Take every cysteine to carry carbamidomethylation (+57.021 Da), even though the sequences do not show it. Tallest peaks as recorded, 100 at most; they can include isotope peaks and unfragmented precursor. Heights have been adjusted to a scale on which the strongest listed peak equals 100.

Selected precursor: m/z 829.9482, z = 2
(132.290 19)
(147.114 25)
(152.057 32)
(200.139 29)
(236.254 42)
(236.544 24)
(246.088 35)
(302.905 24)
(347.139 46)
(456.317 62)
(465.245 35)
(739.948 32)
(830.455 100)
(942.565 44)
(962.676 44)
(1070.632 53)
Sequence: MNTLEQTIGNTPLVK (90%)
Calculated mass: 1657.8709 Da
Precursor mass error: +6.6 ppm
Explained intensity: 41%
Bonds covered: 6 of 14
Peak labels: 456.317: y4 | 1070.632: y10 | 347.139: b3 | 942.565: y9 | 246.088: b2 | 147.114: y1

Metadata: Sample from Salmonella enterica subsp. enterica serovar Typhimurium str. 14028S. Recorded for this sample: strain: 14028s (NCTC 12023); genotype: wild type; material: whole cell lysate; treatment: growth temperature 20 °C; medium: LB medium. Protease used: trypsin. The spectra were recorded on Q Exactive.